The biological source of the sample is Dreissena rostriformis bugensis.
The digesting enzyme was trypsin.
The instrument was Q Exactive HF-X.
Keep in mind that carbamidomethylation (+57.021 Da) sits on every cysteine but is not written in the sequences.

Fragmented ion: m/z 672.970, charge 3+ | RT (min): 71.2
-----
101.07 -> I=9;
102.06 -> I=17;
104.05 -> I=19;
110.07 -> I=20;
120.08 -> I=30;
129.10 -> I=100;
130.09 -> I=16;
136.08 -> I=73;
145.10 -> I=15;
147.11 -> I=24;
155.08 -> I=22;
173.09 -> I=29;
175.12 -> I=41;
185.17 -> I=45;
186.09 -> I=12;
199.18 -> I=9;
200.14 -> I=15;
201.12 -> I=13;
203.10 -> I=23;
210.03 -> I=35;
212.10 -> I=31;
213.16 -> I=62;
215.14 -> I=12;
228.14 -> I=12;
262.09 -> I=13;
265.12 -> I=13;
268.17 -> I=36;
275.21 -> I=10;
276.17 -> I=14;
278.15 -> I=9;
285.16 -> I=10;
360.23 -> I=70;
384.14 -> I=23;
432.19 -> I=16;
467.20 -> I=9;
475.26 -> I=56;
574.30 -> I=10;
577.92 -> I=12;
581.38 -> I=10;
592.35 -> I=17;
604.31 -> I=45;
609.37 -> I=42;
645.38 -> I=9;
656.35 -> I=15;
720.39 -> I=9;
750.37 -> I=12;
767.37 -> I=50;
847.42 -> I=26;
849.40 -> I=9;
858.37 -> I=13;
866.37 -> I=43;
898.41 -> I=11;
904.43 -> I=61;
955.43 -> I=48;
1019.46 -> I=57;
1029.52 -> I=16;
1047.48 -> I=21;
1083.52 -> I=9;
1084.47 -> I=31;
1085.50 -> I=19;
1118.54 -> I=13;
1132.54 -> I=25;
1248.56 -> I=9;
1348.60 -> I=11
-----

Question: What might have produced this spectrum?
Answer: ATLPNGDTYEGMYEN[Deamidated]GKR [near certain]

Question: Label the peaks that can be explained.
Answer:
136.08,imm(Y)
360.23,y3+
475.26,y4+
767.37,y6+
955.43,y8+
604.31,y5+
866.37,y15++
175.12,y1+
268.17,b3-H2O+
1084.47,y9+
173.09,b2+
155.08,b2-H2O+
104.05,imm(M)
102.06,imm(E)
145.10,a2+
577.92,y15+++
1348.60,y11+
898.41,y7+